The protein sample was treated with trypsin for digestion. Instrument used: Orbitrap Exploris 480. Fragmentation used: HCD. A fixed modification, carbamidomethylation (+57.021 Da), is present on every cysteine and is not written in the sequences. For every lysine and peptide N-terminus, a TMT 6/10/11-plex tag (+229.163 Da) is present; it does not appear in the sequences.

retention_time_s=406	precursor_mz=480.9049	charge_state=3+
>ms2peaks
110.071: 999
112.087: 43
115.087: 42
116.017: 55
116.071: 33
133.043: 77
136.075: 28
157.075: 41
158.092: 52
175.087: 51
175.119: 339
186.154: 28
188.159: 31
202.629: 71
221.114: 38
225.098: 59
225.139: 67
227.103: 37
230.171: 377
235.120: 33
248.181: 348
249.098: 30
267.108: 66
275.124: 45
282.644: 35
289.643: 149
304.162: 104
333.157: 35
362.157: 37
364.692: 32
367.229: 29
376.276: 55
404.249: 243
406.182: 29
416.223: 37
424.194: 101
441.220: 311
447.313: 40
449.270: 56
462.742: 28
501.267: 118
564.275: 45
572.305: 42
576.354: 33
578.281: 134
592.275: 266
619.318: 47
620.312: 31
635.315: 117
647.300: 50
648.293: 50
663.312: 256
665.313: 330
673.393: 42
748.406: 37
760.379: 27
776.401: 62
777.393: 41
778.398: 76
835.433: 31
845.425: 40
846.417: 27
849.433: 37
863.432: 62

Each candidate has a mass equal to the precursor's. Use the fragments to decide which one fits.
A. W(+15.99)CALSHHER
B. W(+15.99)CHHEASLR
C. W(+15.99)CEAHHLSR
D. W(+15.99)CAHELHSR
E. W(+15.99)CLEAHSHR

Answer: A
b and y ions that find a matching peak: 14 for A, 3 for B, 3 for C, 5 for D and 4 for E.

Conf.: strong, 90%
Ion assignments:
110.071  immonium H
112.087  immonium R-NH3
133.043  immonium C(cam)
158.092  y1-NH3
175.119  y1
221.114  y3^2+
225.098  internal SH
230.171  tag ion
249.098  internal HE-H2O
267.108  internal HE
275.124  internal HH
289.643  y4^2+
304.162  y2
333.157  y5^2+
362.157  internal SHH
404.249  a1
424.194  y3-NH3
441.220  y3
564.275  a2
578.281  y4
592.275  b2
635.315  a3
647.300  y5-H2O
663.312  b3
665.313  y5
748.406  a4
760.379  y6-H2O
776.401  b4
778.398  y6
835.433  a5
845.425  b5-H2O
849.433  y7
863.432  b5